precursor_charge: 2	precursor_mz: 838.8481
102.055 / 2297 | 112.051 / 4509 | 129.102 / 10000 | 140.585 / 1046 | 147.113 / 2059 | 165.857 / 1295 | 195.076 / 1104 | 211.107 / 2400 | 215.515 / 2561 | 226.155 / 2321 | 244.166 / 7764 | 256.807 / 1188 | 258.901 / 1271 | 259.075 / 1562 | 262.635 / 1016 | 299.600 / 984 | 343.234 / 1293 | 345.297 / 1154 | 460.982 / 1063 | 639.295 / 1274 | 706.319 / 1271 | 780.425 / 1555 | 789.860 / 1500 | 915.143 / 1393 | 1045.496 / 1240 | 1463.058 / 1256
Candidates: no peptide assigned

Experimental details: Sample organism: Homo sapiens. The sample: material: cultured cells (cell line). Spectrometer: Q Exactive HF.